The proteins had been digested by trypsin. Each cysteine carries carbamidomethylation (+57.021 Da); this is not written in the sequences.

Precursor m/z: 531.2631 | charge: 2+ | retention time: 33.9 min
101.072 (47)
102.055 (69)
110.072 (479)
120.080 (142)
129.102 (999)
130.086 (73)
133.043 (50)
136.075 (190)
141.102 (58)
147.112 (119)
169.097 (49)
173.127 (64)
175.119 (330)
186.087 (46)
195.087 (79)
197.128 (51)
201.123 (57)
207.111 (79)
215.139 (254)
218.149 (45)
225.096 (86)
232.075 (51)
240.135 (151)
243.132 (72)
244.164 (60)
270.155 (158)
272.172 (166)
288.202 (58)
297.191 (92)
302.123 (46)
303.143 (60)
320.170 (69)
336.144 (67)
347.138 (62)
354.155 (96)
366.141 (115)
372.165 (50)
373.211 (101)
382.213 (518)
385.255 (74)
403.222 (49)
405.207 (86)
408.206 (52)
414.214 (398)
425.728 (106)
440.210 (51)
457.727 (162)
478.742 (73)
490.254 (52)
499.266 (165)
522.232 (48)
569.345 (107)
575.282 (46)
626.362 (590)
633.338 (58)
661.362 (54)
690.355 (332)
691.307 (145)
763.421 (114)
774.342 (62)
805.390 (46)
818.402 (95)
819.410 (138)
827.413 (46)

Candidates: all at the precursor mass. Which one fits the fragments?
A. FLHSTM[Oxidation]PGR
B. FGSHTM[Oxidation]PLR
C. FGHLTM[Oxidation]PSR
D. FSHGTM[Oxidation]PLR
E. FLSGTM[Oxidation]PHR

FSHGTM[Oxidation]PLR, choice D. Compare the matched b and y ions: 3 for A, 5 for B, 2 for C, 9 for D and 3 for E.

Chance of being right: 99%
What each peak is: 175.119 y1, 288.202 y2, 385.255 y3, 633.338 y5, 690.355 y6, 827.413 y7, 414.214 y7^2, 457.727 y8^2, 372.165 b3, 626.362 y6-CH4SO, 763.421 y7-CH4SO, 382.213 y7-CH4SO^2, 405.207 y7-H2O^2, 425.728 y8-CH4SO^2, 354.155 b3-H2O, 207.111 a2, 499.266 p-CH4SO^2, 110.072 Imm-H, 120.080 Imm-F